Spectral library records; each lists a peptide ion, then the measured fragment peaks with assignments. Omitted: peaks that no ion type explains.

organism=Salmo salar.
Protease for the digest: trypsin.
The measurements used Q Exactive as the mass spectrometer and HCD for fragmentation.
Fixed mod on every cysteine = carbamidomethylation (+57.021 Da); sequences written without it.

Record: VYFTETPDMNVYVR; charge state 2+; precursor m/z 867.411
120.081|625 [imm(F)]
136.076|889 [imm(Y)]
175.119|192 [y1]
213.087|151 [int. PD]
221.128|140 [int. FT-CO]
231.096|113 [int. TE]
235.144|1000 [a2]
249.123|228 [int. FT]
263.139|795 [b2]
274.188|49 [y2]
283.144|121 [int. YF-CO]
311.139|87 [int. YF]
314.136|74 [int. TPD]
332.148|63 [int. TET]
360.154|135 [int. FTE-H2O]
378.164|63 [int. FTE]
394.177|100 [int. YFT-H2O]
410.206|68 [b3]
412.186|67 [int. YFT]
437.250|105 [y3]
479.213|35 [int. FTET]
493.244|42 [b4-H2O]
497.243|69 [y8^2]
511.257|43 [b4]
650.360|46 [y5]
781.402|275 [y6]
896.427|63 [y7]
993.482|879 [y8]
1094.534|273 [y9]
1223.562|106 [y10]
1306.612|51 [y11-H2O]
1324.630|155 [y11]
1471.681|63 [y12]
Estimated probability: 0.99

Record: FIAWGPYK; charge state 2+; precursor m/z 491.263
120.081|1000 [imm(F)]
127.087|41 [int. GP-CO]
129.102|79 [y1-H2O]
130.086|57 [y1-NH3]
136.076|114 [imm(Y)]
147.113|99 [y1]
155.082|82 [int. GP]
159.091|43 [imm(W)]
233.165|737 [a2]
261.125|50 [int. PY]
261.160|130 [b2]
292.166|17 [y2-H2O]
310.176|40 [y2]
318.145|58 [int. GPY]
332.198|16 [b3]
389.220|20 [y3-H2O]
407.229|164 [y3]
412.199|20 [int. AWGP]
446.238|19 [y4-H2O]
464.251|338 [y4]
650.331|109 [y5]
721.366|429 [y6]
834.455|45 [y7]
Estimated probability: 0.99

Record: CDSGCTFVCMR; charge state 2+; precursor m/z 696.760
104.053|239 [imm(M)]
120.081|73 [imm(F)]
133.043|1000 [a1]
158.092|58 [y1-NH3]
175.119|448 [y1]
185.056|504 [int. DS-H2O]
203.066|60 [int. DS]
218.060|57 [int. GC]
248.069|185 [a2]
258.054|88 [b2-H2O]
276.065|874 [b2]
289.133|68 [y2-NH3]
305.092|80 [int. SGC]
306.159|322 [y2]
345.086|149 [b3-H2O]
363.098|405 [b3]
402.108|161 [b4-H2O]
420.118|117 [b4]
449.162|113 [y3-NH3]
466.190|838 [y3]
565.257|550 [y4]
687.755|57 [parent-H2O^2]
688.254|60 [parent-NH3^2]
712.326|547 [y5]
813.373|674 [y6]
973.403|255 [y7]
1030.427|408 [y8]
1117.458|521 [y9]
1232.479|76 [y10]
Estimated probability: 0.99

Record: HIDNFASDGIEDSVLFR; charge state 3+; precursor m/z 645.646
102.055|136 [imm(E)]
110.071|293 [imm(H)]
120.081|603 [imm(F)]
143.118|227 [int. GI-CO]
171.113|87 [int. GI]
175.119|543 [y1]
203.066|118 [int. SD]
223.155|222 [a2]
251.150|258 [b2]
260.087|160 [int. SDG]
305.161|104 [y2-NH3]
314.149|106 [b5^2]
322.187|338 [y2]
349.666|178 [b6^2]
418.246|63 [y3-NH3]
435.270|402 [y3]
480.218|309 [b4]
534.339|159 [y4]
599.291|78 [a5]
621.371|598 [y5]
627.288|558 [b5]
670.328|59 [a6]
698.324|263 [b6]
736.397|582 [y6]
785.362|58 [b7]
865.440|1000 [y7]
900.380|69 [b8]
939.398|60 [b9-H2O]
940.378|59 [b9-NH3]
957.407|424 [b9]
978.519|76 [y8]
1035.539|84 [y9]
Estimated probability: 0.99

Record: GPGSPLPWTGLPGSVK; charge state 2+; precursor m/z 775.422
127.087|370 [a2]
129.103|190 [y1-H2O]
130.087|165 [y1-NH3]
147.113|235 [y1]
155.081|514 [b2]
183.149|290 [int. PL-CO]
211.145|140 [int. PL]
212.102|121 [b3]
224.104|134 [int. PGS-H2O]
242.113|95 [int. PGS]
256.145|84 [int. PW-CO]
271.140|264 [a4]
281.125|451 [b4-H2O]
284.139|107 [int. PW]
299.135|426 [b4]
341.184|69 [int. PGSV]
378.179|78 [b5-H2O]
385.189|72 [int. PWT]
464.252|70 [y9-NH3^2]
481.276|124 [a6]
487.288|1000 [y5]
491.260|239 [b6-H2O]
509.273|206 [b6]
512.284|155 [y10-H2O^2]
521.291|437 [y10^2]
657.393|216 [y7]
944.520|86 [y9]
1041.571|947 [y10]
1251.707|302 [y12]
Estimated probability: 0.99